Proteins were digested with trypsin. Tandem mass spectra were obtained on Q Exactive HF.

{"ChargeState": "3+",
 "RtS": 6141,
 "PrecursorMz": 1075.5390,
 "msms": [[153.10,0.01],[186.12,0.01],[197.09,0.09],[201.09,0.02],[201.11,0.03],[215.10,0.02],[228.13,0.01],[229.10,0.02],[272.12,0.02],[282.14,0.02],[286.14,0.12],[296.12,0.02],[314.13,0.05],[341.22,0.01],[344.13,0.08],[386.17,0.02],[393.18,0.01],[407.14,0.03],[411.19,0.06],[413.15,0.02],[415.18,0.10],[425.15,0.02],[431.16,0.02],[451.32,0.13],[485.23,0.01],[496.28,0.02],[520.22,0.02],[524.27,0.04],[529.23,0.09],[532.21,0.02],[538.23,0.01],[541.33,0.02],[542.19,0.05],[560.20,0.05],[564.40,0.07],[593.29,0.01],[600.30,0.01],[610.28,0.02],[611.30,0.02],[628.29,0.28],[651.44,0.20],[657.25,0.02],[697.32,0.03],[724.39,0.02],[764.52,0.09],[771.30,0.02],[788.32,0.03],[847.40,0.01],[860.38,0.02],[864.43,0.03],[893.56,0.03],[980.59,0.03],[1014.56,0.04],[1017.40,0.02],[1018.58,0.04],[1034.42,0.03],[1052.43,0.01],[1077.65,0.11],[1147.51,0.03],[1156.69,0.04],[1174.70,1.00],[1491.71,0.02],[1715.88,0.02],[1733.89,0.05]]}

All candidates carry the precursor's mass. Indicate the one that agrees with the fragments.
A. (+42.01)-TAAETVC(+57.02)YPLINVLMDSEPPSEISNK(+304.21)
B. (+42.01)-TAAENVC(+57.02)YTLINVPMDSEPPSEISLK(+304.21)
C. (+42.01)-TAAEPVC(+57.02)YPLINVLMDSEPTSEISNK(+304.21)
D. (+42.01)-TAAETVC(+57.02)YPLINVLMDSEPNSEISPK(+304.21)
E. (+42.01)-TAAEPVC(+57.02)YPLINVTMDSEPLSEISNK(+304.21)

B

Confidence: 0.99
Assigned peaks: 451.32 [y1], 564.40 [y2], 651.44 [y3], 764.52 [y4], 893.56 [y5], 980.59 [y6], 1077.65 [y7], 1174.70 [y8], 1733.89 [y13], 215.10 [b2], 286.14 [b3], 415.18 [b4], 529.23 [b5], 628.29 [b6], 788.32 [b7], 1052.43 [b9], 1491.71 [b13], 1156.69 [y8-H2O], 1715.88 [y13-H2O], 197.09 [b2-H2O], 610.28 [b6-H2O], 771.30 [b7-NH3], 1034.42 [b9-H2O], 1147.51 [b10-H2O], 600.30 [a6], 201.09 [int AE], 201.11 [int PM-CO], 228.13 [int IN], 229.10 [int PM], 272.12 [int AAE], 282.14 [int PPS], 341.22 [int LIN], 344.13 [int PMD], 386.17 [int AAEN], 407.14 [int C(+57.02)YT-H2O], 411.19 [int SEPP], 425.15 [int C(+57.02)YT], 431.16 [int PMDS], 524.27 [int PPSEI], 538.23 [int C(+57.02)YTL], 560.20 [int PMDSE], 611.30 [int PPSEIS], 657.25 [int PMDSEP]